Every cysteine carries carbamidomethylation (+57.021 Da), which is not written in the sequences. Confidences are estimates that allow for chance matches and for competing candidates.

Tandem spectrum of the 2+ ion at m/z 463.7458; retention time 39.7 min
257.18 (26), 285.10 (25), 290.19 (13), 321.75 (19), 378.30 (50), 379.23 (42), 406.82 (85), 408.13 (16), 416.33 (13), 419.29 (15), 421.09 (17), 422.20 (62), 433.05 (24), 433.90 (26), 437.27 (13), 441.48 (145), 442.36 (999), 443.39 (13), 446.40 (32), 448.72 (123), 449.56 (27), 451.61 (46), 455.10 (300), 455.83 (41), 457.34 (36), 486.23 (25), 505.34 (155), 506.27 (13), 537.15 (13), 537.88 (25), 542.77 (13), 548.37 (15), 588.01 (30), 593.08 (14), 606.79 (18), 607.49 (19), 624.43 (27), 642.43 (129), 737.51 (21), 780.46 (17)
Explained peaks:
mz,ion
505.34,y4
642.43,y5
378.30,y6(2+)
406.82,y7(2+)
285.10,b3
422.20,b4
624.43,y5-18
737.51,y6-18
257.18,a3
455.10,parent-18(2+)
506.27,y4 13C
Assignment: [Carbamyl]-AGIHPNFK (0.85)
Modifications: carbamylation on the N-terminus | Chemical formula: C42H63N13O11 | Calculated monoisotopic mass: 925.4770 Da | Cleavages seen: 4 of 7 | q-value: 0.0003 | Source protein: Large ribosomal subunit protein bL31 (rpmE, Q03223) | Position in protein: 3-10 | Taxon: Bacillus subtilis

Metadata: The sample was taken from Bacillus subtilis subsp. subtilis str. 168. Conditions of this sample: strain: 168 trp+; material: cells; extract: Lys-C digest; method: LTQ Orbitrap Elite, CID. Method used for fragmentation: CID. The fragment scans are low resolution (about ±0.5 m/z).